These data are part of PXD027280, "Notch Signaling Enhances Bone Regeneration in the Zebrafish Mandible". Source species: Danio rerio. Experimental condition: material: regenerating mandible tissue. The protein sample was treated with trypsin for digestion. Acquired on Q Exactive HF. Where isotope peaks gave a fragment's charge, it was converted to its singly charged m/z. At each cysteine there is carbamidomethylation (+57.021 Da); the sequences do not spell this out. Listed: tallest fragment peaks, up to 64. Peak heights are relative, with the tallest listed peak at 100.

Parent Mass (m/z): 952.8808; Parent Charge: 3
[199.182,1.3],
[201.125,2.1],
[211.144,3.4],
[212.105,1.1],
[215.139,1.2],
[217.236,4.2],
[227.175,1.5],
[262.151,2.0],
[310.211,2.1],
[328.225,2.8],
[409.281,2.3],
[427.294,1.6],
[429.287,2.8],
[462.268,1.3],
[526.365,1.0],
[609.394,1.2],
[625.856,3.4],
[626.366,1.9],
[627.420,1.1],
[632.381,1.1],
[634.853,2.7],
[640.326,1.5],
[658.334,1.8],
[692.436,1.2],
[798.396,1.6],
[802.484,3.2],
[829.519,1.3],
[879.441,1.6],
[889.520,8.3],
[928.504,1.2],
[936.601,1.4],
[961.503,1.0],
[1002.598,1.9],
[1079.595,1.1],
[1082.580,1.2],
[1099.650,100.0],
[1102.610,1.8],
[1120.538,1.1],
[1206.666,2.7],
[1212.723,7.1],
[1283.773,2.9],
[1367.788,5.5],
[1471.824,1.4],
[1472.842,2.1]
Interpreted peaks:
mz,ion
199.182,a2
201.125,TV internal
211.144,IP internal
215.139,LT internal
227.175,b2
262.151,y2
310.211,b3-H2O
328.225,b3
409.281,b4-H2O
427.294,b4
462.268,y4
526.365,b5
609.394,b6-H2O
627.420,b6
632.381,y6
802.484,y8
829.519,b8
889.520,y9
1002.598,y10
1099.650,y11
1206.666,y25-H2O++
1212.723,y12
1283.773,y13
1367.788,b14-H2O
1471.824,y15
Hits:
  LLTVVTTTPASTTVTSAIPISGLAVVTSR - 0.99
Modifications: none; Molecular formula: C126H222N32O42; Precursor error: -0.5 ppm; Matched intensity: 82%; Backbone bonds with an ion: 16 of 28; Organism: Danio rerio; Measured neutral mass: 2855.621 Da